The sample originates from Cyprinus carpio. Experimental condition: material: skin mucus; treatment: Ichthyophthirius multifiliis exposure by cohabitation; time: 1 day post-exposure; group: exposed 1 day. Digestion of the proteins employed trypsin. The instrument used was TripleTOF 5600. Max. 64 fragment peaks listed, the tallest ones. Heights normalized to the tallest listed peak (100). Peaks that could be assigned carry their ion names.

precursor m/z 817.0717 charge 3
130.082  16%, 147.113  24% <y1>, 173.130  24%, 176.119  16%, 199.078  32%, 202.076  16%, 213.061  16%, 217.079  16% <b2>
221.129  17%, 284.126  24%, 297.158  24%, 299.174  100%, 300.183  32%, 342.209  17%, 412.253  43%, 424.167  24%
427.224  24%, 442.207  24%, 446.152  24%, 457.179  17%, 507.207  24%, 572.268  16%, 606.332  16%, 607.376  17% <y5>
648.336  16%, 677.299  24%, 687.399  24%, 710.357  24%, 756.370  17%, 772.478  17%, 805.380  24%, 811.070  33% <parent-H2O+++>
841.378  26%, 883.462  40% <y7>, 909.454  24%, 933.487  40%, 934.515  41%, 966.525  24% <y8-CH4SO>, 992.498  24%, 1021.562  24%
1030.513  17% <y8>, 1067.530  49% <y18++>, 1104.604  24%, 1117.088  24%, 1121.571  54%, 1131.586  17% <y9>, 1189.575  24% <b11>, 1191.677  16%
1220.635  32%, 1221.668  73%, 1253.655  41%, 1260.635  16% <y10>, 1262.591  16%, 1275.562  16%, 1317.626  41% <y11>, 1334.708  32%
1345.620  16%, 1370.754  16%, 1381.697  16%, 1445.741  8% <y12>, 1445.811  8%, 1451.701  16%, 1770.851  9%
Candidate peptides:
* ESVSDNPFKKGETFEM(ox)FTVIK, confident
Modifications: oxidation on M16; Formula: C110H169N25O36S; Error: +2.0 ppm; Matched intensity: 20%; Cleavages seen: 10 of 20